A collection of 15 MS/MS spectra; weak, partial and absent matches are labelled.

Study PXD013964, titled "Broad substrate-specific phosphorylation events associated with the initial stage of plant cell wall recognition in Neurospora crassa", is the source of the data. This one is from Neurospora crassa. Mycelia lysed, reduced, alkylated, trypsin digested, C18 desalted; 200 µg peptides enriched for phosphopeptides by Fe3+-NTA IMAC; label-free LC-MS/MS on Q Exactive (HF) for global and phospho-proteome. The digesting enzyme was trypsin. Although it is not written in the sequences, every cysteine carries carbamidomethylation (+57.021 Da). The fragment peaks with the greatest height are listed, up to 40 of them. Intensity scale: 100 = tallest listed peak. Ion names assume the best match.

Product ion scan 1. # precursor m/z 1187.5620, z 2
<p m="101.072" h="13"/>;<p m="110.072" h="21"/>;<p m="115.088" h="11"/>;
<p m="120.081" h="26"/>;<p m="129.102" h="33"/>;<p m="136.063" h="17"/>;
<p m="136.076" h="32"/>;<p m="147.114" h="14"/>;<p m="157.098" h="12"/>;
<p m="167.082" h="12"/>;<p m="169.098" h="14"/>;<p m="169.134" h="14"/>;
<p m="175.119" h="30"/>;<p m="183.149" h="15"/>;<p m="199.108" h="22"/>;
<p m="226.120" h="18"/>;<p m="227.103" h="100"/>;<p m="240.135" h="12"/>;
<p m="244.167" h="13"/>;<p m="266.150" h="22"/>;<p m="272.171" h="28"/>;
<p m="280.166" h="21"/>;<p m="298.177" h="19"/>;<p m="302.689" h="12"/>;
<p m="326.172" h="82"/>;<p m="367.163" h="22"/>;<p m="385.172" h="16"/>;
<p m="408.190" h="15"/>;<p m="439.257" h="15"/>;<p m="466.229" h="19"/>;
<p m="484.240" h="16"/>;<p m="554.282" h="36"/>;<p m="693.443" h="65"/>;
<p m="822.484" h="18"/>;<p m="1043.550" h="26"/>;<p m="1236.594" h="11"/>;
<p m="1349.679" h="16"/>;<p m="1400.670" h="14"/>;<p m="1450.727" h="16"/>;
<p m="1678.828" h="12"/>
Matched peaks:
147.114,y1+
693.443,y6+
822.484,y7+
385.172,b4+
484.240,b5+
129.102,y1-H2O+
1236.594,y11-H3PO4+
1349.679,y12-H3PO4+
1450.727,y13-H3PO4+
1678.828,y15-H3PO4+
367.163,b4-H2O+
466.229,b5-H2O+
326.172,int PEV
439.257,int PEVI
554.282,int PEVID
First choice: SAPEVIDLTLS(ph)DDDEPPRPVK isolated at M+1 (confidence 90%)
Species: Neurospora crassa; Precursor neutral mass: 2373.109 Da (M+1 peak); Order not fixed by the main ion series: S1-E4, I6-D14, P16-V20

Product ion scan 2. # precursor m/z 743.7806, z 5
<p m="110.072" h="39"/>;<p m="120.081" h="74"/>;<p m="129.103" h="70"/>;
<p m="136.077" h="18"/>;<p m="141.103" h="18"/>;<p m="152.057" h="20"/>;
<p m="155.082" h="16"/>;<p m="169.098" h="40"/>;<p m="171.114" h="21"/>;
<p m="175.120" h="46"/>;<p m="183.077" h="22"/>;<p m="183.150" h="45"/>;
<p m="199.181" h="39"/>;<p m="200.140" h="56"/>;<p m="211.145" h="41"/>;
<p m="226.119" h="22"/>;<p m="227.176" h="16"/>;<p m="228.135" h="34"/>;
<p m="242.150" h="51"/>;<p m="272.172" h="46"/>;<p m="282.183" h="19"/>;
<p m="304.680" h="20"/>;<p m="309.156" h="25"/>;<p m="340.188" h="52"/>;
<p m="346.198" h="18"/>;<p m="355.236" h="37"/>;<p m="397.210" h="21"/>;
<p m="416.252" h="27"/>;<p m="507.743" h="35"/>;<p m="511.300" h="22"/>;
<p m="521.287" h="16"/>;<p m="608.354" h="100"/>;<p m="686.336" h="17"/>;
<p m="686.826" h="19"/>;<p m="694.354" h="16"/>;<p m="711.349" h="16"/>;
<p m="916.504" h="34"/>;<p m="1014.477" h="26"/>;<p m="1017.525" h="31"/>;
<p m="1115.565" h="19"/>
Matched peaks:
175.120,y1+
272.172,y2+
511.300,y5+
608.354,y6+
304.680,y6++
1014.477,y9+
507.743,y9++
228.135,b2+
346.198,y7-H3PO4++
916.504,y9-H3PO4+
200.140,a2+
141.103,int PA-CO
169.098,int PA
171.114,int LG
183.150,int PL-CO
211.145,int PL
226.119,int PQ
282.183,int PAL
340.188,int PLE
397.210,int PALD
110.072,immonium H
120.081,immonium F
First choice: NLSLGQQHTTPALAPLEPALDGQFSLPQT(ph)PPAAPR isolated at M+1 (confidence 55%)
Precursor neutral mass: 3713.867 Da (M+1 peak)

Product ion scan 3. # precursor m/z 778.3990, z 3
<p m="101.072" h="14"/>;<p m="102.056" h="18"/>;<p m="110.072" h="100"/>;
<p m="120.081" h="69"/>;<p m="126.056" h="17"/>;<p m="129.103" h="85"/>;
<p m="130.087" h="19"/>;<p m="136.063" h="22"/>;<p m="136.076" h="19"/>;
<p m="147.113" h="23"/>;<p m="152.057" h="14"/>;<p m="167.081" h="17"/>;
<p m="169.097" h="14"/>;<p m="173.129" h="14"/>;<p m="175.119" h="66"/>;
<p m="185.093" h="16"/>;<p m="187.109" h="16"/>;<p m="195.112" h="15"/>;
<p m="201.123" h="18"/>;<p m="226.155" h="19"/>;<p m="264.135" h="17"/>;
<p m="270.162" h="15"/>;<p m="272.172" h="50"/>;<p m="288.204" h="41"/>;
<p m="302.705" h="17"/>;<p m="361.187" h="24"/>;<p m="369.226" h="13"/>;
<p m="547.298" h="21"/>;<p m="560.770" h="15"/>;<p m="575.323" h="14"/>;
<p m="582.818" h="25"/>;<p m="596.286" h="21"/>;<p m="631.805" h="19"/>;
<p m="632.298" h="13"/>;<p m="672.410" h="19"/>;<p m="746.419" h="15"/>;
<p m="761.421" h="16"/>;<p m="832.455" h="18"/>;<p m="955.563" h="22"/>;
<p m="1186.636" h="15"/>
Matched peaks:
175.119,y1+
288.204,y2+
672.410,y6+
955.563,y9+
1186.636,y12+
110.072,immonium H
120.081,immonium F
First choice: FPKS(ph)PTSALHSGSPSVPTSVLR isolated at M+1 (confidence 45%)
Precursor neutral mass: 2332.175 Da (M+1 peak)

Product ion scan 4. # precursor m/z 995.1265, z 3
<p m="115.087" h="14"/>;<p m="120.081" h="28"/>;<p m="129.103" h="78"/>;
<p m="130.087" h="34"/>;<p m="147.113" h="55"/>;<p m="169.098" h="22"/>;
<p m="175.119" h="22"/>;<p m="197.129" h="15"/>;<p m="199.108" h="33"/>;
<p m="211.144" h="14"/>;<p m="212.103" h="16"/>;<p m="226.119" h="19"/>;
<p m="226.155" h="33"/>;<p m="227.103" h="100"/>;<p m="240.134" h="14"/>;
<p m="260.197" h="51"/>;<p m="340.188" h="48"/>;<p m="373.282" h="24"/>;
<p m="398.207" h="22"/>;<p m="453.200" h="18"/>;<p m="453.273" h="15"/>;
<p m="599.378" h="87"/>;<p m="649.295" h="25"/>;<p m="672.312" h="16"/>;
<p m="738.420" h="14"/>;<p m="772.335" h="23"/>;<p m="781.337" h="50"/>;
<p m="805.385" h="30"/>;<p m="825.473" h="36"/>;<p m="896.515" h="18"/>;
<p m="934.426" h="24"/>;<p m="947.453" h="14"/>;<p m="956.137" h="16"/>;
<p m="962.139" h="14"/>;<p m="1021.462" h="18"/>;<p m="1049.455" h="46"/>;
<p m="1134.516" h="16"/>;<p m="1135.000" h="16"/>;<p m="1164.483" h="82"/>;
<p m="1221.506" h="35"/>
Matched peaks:
147.113,y1+
260.197,y2+
373.282,y3+
599.378,y5+
825.473,y7+
896.515,y8+
649.295,b5+
805.385,b7+
934.426,b8+
1049.455,b9+
1164.483,b10+
1221.506,b11+
781.337,b14++
129.103,y1-H2O+
130.087,y1-NH3+
772.335,b14-H2O++
1021.462,a9+
962.139,precursor-H3PO4+++
169.098,int AP
199.108,int PE-CO
226.155,int PK
227.103,int PE
340.188,int PEI
398.207,int DGPK
453.200,int PEPE
453.273,int PEIL
120.081,immonium F
First choice: SFREEGVEDDGPKDVTGTS(ph)APEPEILK isolated at M+1 (confidence 40%); else SFREEGVEDDGPKDVT(ph)GTSAPEPEILK isolated at M+1 (confidence 35%); else SFREEGVEDDGPKDVTGT(ph)SAPEPEILK isolated at M+1 (confidence 25%)
Positional isomers that this scan does not fully resolve.
Species: Neurospora crassa; Precursor neutral mass: 2982.358 Da (M+1 peak)

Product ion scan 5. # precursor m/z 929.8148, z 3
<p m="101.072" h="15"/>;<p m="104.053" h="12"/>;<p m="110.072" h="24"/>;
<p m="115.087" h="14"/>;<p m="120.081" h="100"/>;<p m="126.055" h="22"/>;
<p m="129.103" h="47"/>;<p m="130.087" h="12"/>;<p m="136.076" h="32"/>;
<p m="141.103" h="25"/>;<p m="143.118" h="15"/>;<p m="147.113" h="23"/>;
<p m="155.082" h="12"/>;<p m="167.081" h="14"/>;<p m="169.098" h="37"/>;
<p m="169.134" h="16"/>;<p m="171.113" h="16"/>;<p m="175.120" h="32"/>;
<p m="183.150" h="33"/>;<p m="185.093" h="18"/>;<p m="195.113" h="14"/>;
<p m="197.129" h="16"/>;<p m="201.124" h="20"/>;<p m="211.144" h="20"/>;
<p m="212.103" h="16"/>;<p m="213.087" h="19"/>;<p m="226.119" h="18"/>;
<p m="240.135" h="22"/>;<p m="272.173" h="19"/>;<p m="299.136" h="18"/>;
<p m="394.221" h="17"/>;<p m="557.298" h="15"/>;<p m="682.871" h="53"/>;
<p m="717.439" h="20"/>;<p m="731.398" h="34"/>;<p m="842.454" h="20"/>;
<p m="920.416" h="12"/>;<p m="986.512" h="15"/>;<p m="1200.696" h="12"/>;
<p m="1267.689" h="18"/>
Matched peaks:
175.120,y1+
842.454,y8+
986.512,y10+
1267.689,y13+
682.871,y14++
731.398,y15++
920.416,b8+
394.221,b4-H3PO4+
120.081,immonium F
136.076,immonium Y
First choice: RAPS(ph)PAPYPVPIPPPLAGSPAPTGPFR (confidence 70%); else RAPSPAPY(ph)PVPIPPPLAGSPAPTGPFR (confidence 20%)
Positional isomers that this scan does not fully resolve.
Species: Neurospora crassa; Precursor neutral mass: 2786.423 Da

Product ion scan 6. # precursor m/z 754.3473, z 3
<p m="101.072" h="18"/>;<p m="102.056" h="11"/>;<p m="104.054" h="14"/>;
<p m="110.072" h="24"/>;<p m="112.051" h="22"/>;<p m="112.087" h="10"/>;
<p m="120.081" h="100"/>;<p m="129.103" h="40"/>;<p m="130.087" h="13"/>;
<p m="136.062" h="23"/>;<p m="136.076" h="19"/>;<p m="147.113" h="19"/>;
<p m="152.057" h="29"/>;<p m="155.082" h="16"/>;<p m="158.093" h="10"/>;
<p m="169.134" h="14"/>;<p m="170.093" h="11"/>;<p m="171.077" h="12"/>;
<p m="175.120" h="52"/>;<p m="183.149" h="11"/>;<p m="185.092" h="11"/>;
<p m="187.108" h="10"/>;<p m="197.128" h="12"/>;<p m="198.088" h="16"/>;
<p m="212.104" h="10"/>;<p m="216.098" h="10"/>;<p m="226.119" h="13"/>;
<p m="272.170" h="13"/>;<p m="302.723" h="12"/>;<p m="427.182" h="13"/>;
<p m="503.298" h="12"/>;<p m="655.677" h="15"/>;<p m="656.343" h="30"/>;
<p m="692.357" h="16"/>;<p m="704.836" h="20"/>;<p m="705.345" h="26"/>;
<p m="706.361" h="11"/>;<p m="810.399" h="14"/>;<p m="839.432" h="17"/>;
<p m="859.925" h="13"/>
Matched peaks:
175.120,y1+
692.357,y6+
839.432,y7+
216.098,b2+
158.093,y1-NH3+
810.399,y15-H3PO4++
859.925,y16-H3PO4++
198.088,b2-H2O+
427.182,b4-NH3+
101.072,a1+
102.056,immonium E
112.087,immonium R-NH3
120.081,immonium F
First choice: QSLDVPRSS(ph)DAGQFSSTLER isolated at M+1 (confidence 50%); else QSLDVPRS(ph)SDAGQFSSTLER isolated at M+1 (confidence 35%)
Positional isomers that this scan does not fully resolve.
Species: Neurospora crassa; Precursor neutral mass: 2260.020 Da (M+1 peak)

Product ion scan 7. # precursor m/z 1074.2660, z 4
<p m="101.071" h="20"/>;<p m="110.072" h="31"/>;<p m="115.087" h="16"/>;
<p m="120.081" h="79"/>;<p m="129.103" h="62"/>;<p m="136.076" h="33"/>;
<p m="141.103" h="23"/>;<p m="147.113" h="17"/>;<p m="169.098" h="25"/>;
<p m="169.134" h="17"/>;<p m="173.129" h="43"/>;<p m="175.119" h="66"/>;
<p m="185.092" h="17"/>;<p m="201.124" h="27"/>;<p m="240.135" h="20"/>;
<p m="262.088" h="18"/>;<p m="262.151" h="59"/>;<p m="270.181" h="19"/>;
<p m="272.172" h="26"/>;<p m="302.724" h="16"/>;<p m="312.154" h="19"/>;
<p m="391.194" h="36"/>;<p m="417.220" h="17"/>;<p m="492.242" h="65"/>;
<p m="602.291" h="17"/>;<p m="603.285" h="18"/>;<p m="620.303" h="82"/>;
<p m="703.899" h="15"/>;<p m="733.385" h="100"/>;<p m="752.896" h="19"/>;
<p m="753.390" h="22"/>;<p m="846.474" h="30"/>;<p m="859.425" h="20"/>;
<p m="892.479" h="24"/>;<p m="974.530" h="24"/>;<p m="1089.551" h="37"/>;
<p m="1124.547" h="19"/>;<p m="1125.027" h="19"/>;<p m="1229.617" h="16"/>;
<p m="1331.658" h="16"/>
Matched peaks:
175.119,y1+
262.151,y2+
391.194,y3+
492.242,y4+
620.303,y5+
733.385,y6+
846.474,y7+
974.530,y8+
1089.551,y9+
1331.658,y11+
602.291,y5-H2O+
173.129,int SI-CO
201.124,int SI
262.088,int M(ox)N
312.154,int DPV
101.071,immonium Q
110.072,immonium H
First choice: KRS(ph)SAAADSIANSNINTTHLDPVDAAIM(ox)NQDQIIQTESR isolated at M+2 (confidence 20%); else KRSSAAADS(ph)IANSNINTTHLDPVDAAIM(ox)NQDQIIQTESR isolated at M+2 (confidence 15%); else KRSS(ph)AAADSIANSNINTTHLDPVDAAIM(ox)NQDQIIQTESR isolated at M+2 (confidence 15%); else KRSSAAADSIANS(ph)NINTTHLDPVDAAIM(ox)NQDQIIQTESR isolated at M+2 (confidence 15%)
Positional isomers that this scan does not fully resolve.
Precursor neutral mass: 4293.035 Da (M+2 peak)

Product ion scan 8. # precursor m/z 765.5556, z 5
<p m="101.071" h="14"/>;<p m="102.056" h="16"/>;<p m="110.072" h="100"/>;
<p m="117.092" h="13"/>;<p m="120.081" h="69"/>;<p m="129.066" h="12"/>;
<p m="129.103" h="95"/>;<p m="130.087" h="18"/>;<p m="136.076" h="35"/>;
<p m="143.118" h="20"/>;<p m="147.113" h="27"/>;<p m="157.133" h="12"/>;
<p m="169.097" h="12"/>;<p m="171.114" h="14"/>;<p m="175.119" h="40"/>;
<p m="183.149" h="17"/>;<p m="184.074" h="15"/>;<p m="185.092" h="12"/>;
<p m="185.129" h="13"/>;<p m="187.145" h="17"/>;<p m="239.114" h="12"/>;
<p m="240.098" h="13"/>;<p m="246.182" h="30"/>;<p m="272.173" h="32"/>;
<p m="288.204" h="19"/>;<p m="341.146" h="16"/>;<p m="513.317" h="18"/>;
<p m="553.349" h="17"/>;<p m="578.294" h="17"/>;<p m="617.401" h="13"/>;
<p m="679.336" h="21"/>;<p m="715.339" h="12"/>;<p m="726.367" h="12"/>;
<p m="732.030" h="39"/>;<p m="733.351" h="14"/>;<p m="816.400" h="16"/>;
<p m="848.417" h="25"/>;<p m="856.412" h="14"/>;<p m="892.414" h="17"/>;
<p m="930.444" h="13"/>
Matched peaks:
147.113,y1+
246.182,y2+
848.417,y8+
892.414,y17++
129.103,y1-H2O+
130.087,y1-NH3+
733.351,y7-H2O+
239.114,b2-H2O+
240.098,b2-NH3+
341.146,b3-NH3+
101.071,a1+
157.133,int IA-CO
169.097,int PA
185.092,int SP
185.129,int IA
102.056,immonium E
110.072,immonium H
120.081,immonium F
136.076,immonium Y
First choice: QQTIAAAEYQRPHSPS(ph)PPPPDTETTGHPAFDGDVK isolated at M+1 (confidence 25%); else QQTIAAAEYQRPHS(ph)PSPPPPDTETTGHPAFDGDVK isolated at M+1 (confidence 25%); else QQTIAAAEY(ph)QRPHSPSPPPPDTETTGHPAFDGDVK isolated at M+1 (confidence 10%)
Positional isomers that this scan does not fully resolve.
Precursor neutral mass: 3822.742 Da (M+1 peak)

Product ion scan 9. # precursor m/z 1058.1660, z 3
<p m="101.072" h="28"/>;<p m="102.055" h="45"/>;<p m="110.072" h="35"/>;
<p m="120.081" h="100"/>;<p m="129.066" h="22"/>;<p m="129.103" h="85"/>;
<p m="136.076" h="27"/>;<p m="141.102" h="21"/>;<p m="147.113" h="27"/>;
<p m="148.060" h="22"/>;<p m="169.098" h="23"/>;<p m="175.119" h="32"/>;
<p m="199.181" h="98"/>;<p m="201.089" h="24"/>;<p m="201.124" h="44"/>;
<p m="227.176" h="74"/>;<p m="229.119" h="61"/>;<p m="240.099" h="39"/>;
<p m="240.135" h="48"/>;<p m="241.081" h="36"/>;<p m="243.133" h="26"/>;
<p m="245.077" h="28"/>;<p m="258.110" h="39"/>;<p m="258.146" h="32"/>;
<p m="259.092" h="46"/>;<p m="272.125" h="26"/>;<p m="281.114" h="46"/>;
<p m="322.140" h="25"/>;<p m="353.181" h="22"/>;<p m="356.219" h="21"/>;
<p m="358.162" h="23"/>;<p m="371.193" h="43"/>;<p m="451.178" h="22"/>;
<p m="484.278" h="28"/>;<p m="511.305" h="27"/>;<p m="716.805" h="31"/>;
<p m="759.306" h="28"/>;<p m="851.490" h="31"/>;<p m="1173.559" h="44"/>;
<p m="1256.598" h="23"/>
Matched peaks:
147.113,y1+
511.305,y4+
1173.559,y10+
227.176,b2+
356.219,b3+
484.278,b4+
129.103,y1-H2O+
258.146,y2-NH3+
1256.598,y11-H3PO4+
199.181,a2+
272.125,int GVD
353.181,int LEQ-H2O
358.162,int IDE
371.193,int LEQ
101.072,immonium Q
102.055,immonium E
110.072,immonium H
136.076,immonium Y
First choice: ILEQLGVDYIDESEVLT(ph)PADDTYHVQK isolated at M+2 (confidence 85%)
Species: Neurospora crassa; Precursor neutral mass: 3171.476 Da (M+2 peak); Order not fixed by the main ion series: L5-T17, P18-Y23, H24-Q26

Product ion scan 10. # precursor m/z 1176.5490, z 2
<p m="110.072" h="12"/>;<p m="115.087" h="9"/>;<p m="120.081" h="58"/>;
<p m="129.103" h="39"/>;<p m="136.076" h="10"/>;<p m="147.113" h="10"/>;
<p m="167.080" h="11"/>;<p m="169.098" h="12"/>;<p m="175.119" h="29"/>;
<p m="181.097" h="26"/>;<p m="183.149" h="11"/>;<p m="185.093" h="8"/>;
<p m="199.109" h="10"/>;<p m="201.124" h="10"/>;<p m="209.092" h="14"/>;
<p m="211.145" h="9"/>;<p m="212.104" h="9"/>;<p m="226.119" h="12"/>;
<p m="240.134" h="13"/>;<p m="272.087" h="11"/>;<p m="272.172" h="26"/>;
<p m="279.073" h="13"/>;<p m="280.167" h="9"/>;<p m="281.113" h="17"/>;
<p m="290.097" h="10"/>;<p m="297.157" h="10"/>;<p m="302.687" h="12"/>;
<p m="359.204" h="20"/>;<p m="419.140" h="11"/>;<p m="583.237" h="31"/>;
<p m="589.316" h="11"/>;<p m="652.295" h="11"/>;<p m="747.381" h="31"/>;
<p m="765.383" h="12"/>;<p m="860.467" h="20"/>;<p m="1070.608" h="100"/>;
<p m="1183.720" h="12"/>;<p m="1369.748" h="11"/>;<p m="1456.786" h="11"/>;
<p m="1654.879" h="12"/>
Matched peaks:
175.119,y1+
272.172,y2+
359.204,y3+
589.316,y5+
747.381,y7+
860.467,y8+
1070.608,y10+
1369.748,y13+
1456.786,y14+
1654.879,y16+
290.097,b3+
419.140,b4+
272.087,b3-H2O+
167.080,int SP-H2O
181.097,int PT-H2O
183.149,int IP-CO
185.093,int SP
199.109,int PT
211.145,int IP
279.073,int PT(ph)
First choice: SSDEPT(ph)PTSGEIPILGTMVSPR isolated at M+1 (confidence 95%)
Species: Neurospora crassa; Precursor neutral mass: 2351.083 Da (M+1 peak); Order not fixed by the main ion series: S1-D3, P5-T6, P7-T8, G10-I12, P13-I14, G16-T17, M18-V19

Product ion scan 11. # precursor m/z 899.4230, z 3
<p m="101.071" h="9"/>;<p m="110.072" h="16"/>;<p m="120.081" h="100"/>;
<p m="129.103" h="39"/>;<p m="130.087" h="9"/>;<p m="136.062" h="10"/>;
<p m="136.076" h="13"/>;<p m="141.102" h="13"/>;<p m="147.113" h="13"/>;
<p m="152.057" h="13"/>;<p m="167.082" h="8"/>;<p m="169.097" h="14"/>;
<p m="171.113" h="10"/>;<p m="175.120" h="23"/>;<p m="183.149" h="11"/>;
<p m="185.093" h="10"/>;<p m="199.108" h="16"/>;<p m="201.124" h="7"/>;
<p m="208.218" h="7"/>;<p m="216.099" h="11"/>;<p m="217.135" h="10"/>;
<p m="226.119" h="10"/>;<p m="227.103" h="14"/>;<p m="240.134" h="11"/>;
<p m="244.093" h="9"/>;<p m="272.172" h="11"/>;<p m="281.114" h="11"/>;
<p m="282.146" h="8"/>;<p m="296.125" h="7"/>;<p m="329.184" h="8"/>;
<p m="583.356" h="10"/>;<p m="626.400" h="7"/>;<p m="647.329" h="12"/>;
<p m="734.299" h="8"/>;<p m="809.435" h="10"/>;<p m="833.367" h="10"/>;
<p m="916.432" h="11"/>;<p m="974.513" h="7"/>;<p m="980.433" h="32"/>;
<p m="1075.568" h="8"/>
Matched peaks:
147.113,y1+
734.299,b6+
833.367,b7+
980.433,b8+
129.103,y1-H2O+
130.087,y1-NH3+
809.435,y16-H3PO4++
916.432,b8-CH4SO+
282.146,int PPS
120.081,immonium F
First choice: M(ox)MSRPDVFPPSPESAETPAS(ph)PLKK isolated at M+1 (confidence 20%); else M(ox)MSRPDVFPPSPESAET(ph)PASPLKK isolated at M+1 (confidence 15%); else M(ox)MSRPDVFPPS(ph)PESAETPASPLKK isolated at M+1 (confidence 10%); else MM(ox)SRPDVFPPSPES(ph)AETPASPLKK isolated at M+1 (confidence 10%)
Positional isomers that this scan does not fully resolve.
Precursor neutral mass: 2695.247 Da (M+1 peak)

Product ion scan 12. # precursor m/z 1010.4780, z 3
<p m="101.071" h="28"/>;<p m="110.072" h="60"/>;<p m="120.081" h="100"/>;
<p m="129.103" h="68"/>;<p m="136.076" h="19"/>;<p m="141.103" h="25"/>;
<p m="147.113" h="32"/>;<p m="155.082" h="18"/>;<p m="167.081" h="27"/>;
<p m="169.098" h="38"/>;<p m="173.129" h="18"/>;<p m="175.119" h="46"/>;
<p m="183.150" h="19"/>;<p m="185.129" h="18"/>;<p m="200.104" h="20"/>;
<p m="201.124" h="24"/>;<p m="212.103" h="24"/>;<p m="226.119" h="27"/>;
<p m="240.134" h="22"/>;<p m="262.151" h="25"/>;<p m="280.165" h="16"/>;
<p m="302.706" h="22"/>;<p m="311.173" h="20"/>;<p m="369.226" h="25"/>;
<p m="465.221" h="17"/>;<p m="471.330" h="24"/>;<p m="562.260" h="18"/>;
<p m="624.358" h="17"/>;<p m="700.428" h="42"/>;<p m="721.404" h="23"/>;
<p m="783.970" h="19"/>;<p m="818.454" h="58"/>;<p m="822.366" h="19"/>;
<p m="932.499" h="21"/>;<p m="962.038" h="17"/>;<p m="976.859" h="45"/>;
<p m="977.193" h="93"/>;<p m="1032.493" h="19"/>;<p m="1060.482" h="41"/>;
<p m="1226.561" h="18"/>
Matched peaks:
147.113,y1+
471.330,y4+
200.104,b2+
465.221,b5+
822.366,b8+
562.260,b11++
129.103,y1-H2O+
101.071,immonium Q
110.072,immonium H
120.081,immonium F
First choice: AQGHAIEDPGFAQ(deam)VAEQTDAPIET(ph)PKVK isolated at M+1 (confidence 25%); else AQGHAIEDPGFAQVAEQ(deam)TDAPIET(ph)PKVK isolated at M+1 (confidence 20%); else AQGHAIEDPGFAQVAEQTDAPIET(ph)PKVK isolated at M+2 (confidence 15%)
The 1 Da shift has two readings: isotope or deamidation.
Precursor neutral mass: 3028.412 Da (M+1 peak)

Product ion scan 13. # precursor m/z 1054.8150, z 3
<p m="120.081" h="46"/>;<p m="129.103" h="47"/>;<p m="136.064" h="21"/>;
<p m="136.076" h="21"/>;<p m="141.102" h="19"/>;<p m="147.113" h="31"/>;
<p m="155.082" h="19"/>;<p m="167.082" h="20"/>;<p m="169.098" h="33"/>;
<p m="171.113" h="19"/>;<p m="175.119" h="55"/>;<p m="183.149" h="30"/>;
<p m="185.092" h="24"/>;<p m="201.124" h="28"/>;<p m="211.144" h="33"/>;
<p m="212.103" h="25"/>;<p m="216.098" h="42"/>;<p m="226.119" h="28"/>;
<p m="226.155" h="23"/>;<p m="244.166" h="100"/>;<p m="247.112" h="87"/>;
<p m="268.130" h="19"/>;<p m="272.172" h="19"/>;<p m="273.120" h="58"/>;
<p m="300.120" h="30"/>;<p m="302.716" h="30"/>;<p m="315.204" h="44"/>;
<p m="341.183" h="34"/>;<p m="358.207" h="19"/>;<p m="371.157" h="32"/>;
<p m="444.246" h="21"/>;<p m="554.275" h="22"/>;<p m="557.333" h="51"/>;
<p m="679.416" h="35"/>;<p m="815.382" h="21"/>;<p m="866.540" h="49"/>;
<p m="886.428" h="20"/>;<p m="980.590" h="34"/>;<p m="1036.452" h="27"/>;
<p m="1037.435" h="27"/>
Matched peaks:
147.113,y1+
244.166,y2+
315.204,y3+
444.246,y4+
557.333,y5+
866.540,y8+
980.590,y9+
216.098,b2+
273.120,b3+
129.103,y1-H2O+
226.155,y2-H2O+
300.120,int PSD
371.157,int PSDA
First choice: TNGLEDPCTENGTAAT(ph)PSDAVNPLVLEAPK isolated at M+1 (confidence 50%); else TNGLEDPCTENGTAATPS(ph)DAVNPLVLEAPK isolated at M+1 (confidence 25%)
Positional isomers that this scan does not fully resolve.
Precursor neutral mass: 3161.423 Da (M+1 peak)

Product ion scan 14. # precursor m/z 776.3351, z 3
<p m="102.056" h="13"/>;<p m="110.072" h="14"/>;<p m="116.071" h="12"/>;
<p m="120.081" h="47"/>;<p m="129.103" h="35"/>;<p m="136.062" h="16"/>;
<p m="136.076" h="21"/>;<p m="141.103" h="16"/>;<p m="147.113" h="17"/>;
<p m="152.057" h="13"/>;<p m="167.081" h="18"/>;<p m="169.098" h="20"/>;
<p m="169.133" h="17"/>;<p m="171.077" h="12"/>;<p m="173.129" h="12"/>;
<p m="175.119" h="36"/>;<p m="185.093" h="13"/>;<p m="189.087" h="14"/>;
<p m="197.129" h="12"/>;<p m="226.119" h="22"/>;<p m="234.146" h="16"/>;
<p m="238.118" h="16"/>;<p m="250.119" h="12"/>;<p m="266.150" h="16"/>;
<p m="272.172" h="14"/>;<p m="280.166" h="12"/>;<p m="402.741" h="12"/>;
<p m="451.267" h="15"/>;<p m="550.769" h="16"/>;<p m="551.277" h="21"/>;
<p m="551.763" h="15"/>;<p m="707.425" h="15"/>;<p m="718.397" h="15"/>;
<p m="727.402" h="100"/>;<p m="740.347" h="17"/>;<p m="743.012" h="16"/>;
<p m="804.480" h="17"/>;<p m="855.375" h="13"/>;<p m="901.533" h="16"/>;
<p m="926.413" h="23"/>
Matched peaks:
147.113,y1+
234.146,y2+
740.347,y6+
855.375,y7+
926.413,y8+
189.087,b2+
129.103,y1-H2O+
171.077,b2-H2O+
743.012,precursor-H3PO4+++
102.056,immonium E
120.081,immonium F
First choice: STGQST(ph)PVMETSLADTFEESK isolated at M+2 (confidence 35%); else STGQSTPVMETS(ph)LADTFEESK isolated at M+2 (confidence 20%); else STGQS(ph)TPVMETSLADTFEESK isolated at M+2 (confidence 15%); else STGQSTPVMET(ph)SLADTFEESK isolated at M+2 (confidence 15%)
Positional isomers that this scan does not fully resolve.
Species: Neurospora crassa; Precursor neutral mass: 2325.983 Da (M+2 peak)

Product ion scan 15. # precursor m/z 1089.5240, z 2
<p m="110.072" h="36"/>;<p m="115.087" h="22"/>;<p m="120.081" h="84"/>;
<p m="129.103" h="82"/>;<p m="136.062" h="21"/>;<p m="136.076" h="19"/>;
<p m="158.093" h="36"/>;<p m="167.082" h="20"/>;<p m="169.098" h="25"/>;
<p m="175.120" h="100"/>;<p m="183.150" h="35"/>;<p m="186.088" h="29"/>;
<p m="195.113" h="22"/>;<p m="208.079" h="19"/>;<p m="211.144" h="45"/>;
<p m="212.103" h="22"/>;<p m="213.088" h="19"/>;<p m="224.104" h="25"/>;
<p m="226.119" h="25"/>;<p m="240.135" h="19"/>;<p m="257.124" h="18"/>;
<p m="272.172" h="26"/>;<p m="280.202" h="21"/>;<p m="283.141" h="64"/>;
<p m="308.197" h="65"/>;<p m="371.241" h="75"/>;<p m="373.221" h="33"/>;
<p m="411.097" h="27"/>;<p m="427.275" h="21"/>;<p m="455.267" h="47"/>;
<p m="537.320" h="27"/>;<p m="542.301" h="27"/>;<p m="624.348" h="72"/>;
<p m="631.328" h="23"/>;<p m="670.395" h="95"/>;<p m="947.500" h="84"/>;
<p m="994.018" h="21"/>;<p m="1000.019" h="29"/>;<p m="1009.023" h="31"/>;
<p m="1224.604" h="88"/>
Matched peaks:
175.120,y1+
371.241,y3+
186.088,b2+
283.141,b3+
537.320,y5-H3PO4+
624.348,y6-H3PO4+
1224.604,y12-H3PO4+
947.500,y18-H3PO4++
158.093,a2+
169.098,int AP
183.150,int PL-CO
195.113,int PP
211.144,int PL
308.197,int PPL
455.267,int PPLF
542.301,int PPLFS
670.395,int PPLFSK
120.081,immonium F
First choice: NAPPLFSKPSGPFDSPS(ph)PVR isolated at M+1 (confidence 30%)
Precursor neutral mass: 2177.033 Da (M+1 peak)